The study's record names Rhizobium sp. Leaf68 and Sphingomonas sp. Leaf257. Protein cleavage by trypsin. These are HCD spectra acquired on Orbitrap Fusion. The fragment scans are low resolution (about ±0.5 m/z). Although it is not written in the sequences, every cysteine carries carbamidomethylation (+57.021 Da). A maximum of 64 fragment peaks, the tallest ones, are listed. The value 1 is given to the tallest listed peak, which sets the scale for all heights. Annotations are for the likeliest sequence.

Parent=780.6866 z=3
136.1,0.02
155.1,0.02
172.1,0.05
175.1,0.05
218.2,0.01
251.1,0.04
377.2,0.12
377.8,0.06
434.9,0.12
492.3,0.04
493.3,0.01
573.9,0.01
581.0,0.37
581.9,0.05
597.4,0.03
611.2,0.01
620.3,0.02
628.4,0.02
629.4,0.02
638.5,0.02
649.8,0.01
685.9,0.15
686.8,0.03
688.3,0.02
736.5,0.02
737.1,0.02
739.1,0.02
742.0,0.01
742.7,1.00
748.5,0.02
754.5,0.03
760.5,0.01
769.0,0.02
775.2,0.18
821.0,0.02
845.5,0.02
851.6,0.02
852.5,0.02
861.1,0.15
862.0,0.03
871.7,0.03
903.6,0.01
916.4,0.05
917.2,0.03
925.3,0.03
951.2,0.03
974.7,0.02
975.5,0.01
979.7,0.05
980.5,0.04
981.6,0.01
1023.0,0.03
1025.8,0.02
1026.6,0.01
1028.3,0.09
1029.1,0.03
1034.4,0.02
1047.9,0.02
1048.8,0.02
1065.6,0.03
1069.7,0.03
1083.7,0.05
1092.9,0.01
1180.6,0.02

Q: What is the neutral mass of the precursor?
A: First m/z − 1.00728, then × 3: 2339.038 Da.

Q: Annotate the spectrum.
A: 175.1 -> y1; 597.4 -> y5; 377.2 -> y6^2; 434.9 -> y7^2; 581.0 -> y9^2; 748.5 -> y12^2; 861.1 -> y14^2; 925.3 -> y15^2; 688.3 -> y17^3; 742.7 -> y18^3; 492.3 -> b4; 620.3 -> b5; 1065.6 -> b9; 1180.6 -> b10; 974.7 -> b16^2; 1083.7 -> b18^2; 251.1 -> a2; 775.2 -> prec-18^3; 136.1 -> Y immonium; 493.3 -> b4+i

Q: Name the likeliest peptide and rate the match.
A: DYGRQPQGYDYEDRGFFAR
How sure: 0.99
Other candidates: none found

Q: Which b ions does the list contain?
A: b4, b5, b9, b10, b16 and b18.

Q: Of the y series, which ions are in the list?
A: y1, y5, y6, y7, y9, y12, y14, y15, y17 and y18.

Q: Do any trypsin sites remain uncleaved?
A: It contains 2, located after R4 and R14.